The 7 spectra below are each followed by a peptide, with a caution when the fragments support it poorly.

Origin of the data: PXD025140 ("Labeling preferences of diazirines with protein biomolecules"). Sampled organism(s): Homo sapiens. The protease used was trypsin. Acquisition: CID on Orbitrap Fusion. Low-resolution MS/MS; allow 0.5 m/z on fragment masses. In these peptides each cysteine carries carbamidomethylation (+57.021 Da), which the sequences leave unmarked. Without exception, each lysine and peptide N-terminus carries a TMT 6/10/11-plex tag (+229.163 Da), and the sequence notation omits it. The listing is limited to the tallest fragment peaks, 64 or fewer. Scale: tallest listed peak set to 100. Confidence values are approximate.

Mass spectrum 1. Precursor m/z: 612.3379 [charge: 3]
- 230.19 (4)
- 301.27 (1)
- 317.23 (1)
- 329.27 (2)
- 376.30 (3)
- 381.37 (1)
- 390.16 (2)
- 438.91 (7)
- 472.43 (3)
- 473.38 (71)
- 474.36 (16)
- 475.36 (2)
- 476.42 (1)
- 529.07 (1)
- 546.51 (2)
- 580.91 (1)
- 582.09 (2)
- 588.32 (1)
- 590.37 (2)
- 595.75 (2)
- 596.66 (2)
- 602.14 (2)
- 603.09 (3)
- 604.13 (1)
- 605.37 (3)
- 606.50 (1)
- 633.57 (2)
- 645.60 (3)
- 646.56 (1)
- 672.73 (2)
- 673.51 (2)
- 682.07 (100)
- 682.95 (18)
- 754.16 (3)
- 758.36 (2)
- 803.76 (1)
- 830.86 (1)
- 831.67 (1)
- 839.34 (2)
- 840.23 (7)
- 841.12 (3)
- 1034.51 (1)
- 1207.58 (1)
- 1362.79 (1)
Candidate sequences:
  VFERDQSVGDPK, 99%
Cleavage: one end was not made by the enzyme; Order not fixed by the main ion series: F2-E3, R4-D5, Q6-V8, G9-D10
Interpreted peaks:
- y1+, 376.30
- y2+, 473.38
- y4+, 645.60
- y11++, 754.16
- b1+, 329.27
- b3+, 605.37
- b5++, 438.91
- b8++, 595.75
- b10++, 682.07
- y2+ isotope, 474.36
- b3+ isotope, 606.50
- y4+ isotope, 646.56

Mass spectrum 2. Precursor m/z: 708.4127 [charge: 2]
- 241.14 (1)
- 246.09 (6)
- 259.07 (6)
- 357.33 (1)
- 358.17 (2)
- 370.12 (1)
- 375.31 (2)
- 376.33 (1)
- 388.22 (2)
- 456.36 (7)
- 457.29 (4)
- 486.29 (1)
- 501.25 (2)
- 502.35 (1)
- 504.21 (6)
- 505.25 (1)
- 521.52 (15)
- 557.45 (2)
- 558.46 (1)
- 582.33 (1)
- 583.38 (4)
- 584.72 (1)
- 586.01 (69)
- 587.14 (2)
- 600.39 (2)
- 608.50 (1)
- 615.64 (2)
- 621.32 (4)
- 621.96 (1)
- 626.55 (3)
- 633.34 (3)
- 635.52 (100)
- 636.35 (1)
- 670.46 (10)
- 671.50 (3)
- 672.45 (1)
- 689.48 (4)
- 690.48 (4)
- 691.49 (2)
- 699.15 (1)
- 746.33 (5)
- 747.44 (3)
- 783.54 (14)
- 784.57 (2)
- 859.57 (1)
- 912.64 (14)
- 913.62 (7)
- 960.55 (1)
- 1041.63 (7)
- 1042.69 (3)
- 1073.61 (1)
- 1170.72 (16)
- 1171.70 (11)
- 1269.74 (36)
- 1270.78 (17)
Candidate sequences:
  IITILEEEVQ, 99%
Cleavage: one end was not made by the enzyme; Order not fixed by the main ion series: I1-I2, T3-I4
Interpreted peaks:
- y2+, 246.09
- y4+, 504.21
- y5+, 633.34
- y6+, 746.33
- b2+, 456.36
- b4+, 670.46
- b5+, 783.54
- b6+, 912.64
- b7+, 1041.63
- b8+, 1170.72
- b9+, 1269.74
- y3-NH3+, 358.17
- y4+ isotope, 505.25
- b4+ isotope, 671.50
- y6+ isotope, 747.44
- b5+ isotope, 784.57
- b6+ isotope, 913.62
- b7+ isotope, 1042.69
- b8+ isotope, 1171.70
- b9+ isotope, 1270.78

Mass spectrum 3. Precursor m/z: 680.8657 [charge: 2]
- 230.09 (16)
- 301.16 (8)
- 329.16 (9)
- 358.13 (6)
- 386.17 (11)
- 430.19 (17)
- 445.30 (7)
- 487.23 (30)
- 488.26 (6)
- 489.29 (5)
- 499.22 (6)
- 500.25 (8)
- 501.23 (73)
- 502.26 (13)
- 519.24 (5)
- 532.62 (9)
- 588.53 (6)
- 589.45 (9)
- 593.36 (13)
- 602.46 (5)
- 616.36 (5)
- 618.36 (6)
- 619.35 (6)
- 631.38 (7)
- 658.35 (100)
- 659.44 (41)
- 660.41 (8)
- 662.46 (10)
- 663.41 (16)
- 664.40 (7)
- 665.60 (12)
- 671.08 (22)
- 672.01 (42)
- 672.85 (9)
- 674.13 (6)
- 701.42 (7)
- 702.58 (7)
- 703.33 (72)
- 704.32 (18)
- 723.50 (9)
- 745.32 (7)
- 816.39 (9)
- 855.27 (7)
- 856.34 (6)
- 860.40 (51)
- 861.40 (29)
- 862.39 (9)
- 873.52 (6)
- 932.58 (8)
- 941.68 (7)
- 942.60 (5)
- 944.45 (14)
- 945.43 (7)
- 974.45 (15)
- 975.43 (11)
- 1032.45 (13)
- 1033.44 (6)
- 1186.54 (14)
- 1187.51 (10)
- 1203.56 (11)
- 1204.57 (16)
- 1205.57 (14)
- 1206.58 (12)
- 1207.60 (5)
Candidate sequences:
  VGDSDLQLER, 99%
Cleavage: one end was not made by the enzyme; Order not fixed by the main ion series: S4-D5, L8-E9
Interpreted peaks:
- y5+, 658.35
- y7+, 860.40
- y8+, 975.43
- y9+, 1032.45
- b1+, 329.16
- b2+, 386.17
- b3+, 501.23
- b5+, 703.33
- b6+, 816.39
- b7+, 944.45
- b9+, 1186.54
- a1+, 301.16
- a2+, 358.13
- precursor-H2O++, 672.01
- b3+ isotope, 502.26
- y5+ isotope, 659.44
- b5+ isotope, 704.32
- y7+ isotope, 861.40
- b7+ isotope, 945.43
- y9+ isotope, 1033.44
- b9+ isotope, 1187.51

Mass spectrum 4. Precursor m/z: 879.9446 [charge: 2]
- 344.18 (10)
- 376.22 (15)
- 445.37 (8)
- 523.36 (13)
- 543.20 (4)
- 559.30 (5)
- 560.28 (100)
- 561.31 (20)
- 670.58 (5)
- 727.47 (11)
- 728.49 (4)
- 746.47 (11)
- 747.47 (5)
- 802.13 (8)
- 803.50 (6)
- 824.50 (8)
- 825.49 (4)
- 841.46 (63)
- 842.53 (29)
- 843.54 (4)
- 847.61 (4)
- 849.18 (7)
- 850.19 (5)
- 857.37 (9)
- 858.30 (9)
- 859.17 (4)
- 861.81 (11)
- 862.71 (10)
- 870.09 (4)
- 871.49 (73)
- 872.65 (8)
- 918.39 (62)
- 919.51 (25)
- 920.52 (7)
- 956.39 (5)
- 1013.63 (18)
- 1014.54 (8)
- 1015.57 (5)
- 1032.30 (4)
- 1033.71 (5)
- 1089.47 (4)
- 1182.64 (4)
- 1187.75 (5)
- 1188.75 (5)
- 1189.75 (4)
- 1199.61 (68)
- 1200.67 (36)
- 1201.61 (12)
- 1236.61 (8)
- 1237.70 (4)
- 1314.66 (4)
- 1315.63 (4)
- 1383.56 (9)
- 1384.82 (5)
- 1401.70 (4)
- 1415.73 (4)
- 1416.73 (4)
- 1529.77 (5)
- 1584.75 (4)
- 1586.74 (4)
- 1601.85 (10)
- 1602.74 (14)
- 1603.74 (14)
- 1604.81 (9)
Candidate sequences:
  NTDWGDNGFFK, 99%
Cleavage: one end was not made by the enzyme; Order not fixed by the main ion series: none
Interpreted peaks:
- y1+, 376.22
- y2+, 523.36
- y3+, 670.58
- y4+, 727.47
- y5+, 841.46
- y6+, 956.39
- y7+, 1013.63
- y8+, 1199.61
- y9+, 1314.66
- y10+, 1415.73
- b1+, 344.18
- b2+, 445.37
- b3+, 560.28
- b4+, 746.47
- b5+, 803.50
- b6+, 918.39
- b7+, 1032.30
- b8+, 1089.47
- b9+, 1236.61
- b10+, 1383.56
- y5-NH3+, 824.50
- y8-NH3+, 1182.64
- b3-NH3+, 543.20
- b3+ isotope, 561.31
- b4+ isotope, 747.47
- y5-NH3+ isotope, 825.49
- y5+ isotope, 842.53
- b6+ isotope, 919.51
- y8+ isotope, 1200.67
- b9+ isotope, 1237.70
- y9+ isotope, 1315.63
- y10+ isotope, 1416.73

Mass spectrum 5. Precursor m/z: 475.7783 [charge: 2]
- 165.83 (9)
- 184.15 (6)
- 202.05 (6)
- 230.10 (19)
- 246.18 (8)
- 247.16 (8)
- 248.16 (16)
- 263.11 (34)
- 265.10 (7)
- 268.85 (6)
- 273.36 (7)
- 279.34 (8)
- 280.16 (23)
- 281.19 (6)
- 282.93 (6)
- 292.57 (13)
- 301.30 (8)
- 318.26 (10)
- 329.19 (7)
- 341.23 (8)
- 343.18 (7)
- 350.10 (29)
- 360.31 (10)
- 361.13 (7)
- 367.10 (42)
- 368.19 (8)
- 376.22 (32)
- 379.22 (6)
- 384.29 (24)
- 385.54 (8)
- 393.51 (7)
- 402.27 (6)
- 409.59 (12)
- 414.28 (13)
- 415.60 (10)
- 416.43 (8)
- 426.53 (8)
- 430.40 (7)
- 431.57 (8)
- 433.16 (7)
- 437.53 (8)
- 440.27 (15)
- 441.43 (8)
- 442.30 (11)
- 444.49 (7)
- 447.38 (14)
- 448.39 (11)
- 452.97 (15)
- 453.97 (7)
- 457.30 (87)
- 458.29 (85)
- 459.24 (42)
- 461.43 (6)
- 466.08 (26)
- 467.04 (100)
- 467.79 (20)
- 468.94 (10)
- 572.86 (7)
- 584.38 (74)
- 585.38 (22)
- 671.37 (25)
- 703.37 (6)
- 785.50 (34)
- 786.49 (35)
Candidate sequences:
  AIGISNF, 45%
  ALGLSNF, 45%
These differ only by I and L, which have the same mass.
Interpreted peaks (first sequence):
- y2+, 280.16
- y3+, 367.10
- b1+, 301.30
- b2+, 414.28
- b4+, 584.38
- b5+, 671.37
- b6+, 785.50
- y2-NH3+, 263.11
- y3-NH3+, 350.10
- precursor-H2O++, 467.04
- y3+ isotope, 368.19
- b4+ isotope, 585.38

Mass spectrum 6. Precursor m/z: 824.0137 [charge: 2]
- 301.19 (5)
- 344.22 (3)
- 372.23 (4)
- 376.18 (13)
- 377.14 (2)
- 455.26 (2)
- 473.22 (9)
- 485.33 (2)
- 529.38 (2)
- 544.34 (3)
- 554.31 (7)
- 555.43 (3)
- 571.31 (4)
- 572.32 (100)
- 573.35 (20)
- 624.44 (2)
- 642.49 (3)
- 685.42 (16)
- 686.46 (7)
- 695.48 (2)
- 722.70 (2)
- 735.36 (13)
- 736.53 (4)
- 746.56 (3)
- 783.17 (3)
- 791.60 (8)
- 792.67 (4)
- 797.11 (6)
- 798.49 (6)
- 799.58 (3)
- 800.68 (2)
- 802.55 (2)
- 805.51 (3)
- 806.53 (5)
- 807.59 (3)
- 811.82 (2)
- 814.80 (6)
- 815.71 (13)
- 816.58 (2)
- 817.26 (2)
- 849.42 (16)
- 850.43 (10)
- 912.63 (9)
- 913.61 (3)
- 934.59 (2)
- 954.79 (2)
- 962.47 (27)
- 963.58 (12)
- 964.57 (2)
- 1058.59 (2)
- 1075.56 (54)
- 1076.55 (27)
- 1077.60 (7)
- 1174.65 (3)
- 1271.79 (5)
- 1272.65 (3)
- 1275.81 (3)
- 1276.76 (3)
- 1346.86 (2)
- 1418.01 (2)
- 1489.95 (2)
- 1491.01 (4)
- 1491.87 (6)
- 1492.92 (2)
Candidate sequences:
  AATVYNLLPVK, 99%
Cleavage: one end was not made by the enzyme; Order not fixed by the main ion series: L8-V10
Interpreted peaks:
- y1+, 376.18
- y4+, 685.42
- y5+, 798.49
- y6+, 912.63
- y7+, 1075.56
- y8+, 1174.65
- y9+, 1275.81
- y10+, 1346.86
- b1+, 301.19
- b2+, 372.23
- b3+, 473.22
- b5+, 735.36
- b6+, 849.42
- b7+, 962.47
- b10+, 1271.79
- b3-H2O+, 455.26
- a2+, 344.22
- a4+, 544.34
- y3+ or b4+, 572.32
- precursor-NH3++, 815.71
- y1+ isotope, 377.14
- y4+ isotope, 686.46
- b5+ isotope, 736.53
- y5+ isotope, 799.58
- b6+ isotope, 850.43
- y6+ isotope, 913.61
- b7+ isotope, 963.58
- y7+ isotope, 1076.55
- b10+ isotope, 1272.65

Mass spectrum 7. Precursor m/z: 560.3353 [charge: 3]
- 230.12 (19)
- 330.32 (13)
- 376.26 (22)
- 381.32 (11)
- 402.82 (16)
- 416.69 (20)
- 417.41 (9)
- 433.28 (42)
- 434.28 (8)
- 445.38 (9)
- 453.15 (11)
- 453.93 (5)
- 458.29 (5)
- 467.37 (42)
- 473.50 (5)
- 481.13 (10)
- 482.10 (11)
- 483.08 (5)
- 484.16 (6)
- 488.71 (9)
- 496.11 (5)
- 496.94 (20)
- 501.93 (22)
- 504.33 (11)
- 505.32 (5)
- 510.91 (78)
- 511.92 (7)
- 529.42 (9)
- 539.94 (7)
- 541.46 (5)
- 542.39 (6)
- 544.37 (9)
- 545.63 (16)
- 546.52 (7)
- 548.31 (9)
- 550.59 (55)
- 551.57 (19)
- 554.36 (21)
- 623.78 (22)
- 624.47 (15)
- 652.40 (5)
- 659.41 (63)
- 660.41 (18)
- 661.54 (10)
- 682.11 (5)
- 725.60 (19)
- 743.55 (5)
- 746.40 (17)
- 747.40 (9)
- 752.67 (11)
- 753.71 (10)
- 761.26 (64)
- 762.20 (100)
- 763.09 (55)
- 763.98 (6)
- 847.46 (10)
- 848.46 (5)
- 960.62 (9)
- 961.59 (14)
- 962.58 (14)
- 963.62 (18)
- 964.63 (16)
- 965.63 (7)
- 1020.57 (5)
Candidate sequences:
  SKSATSPEGK, 99%
Cleavage: one end was not made by the enzyme; Order not fixed by the main ion series: K2-S3, P7-E8
Interpreted peaks:
- y1+, 376.26
- y2+, 433.28
- y4+, 659.41
- y4++, 330.32
- y5+, 746.40
- y6+, 847.46
- y9++, 682.11
- b3++, 381.32
- b4++, 416.69
- b5++, 467.37
- b6+, 1020.57
- b6++, 510.91
- b8++, 623.78
- b9++, 652.40
- b3-H2O+, 743.55
- b5-H2O++, 458.29
- b6-H2O++, 501.93
- b7-H2O++, 550.59
- precursor-H2O+++, 554.36
- y2+ isotope, 434.28
- y4+ isotope, 660.41
- y5+ isotope, 747.40
- y6+ isotope, 848.46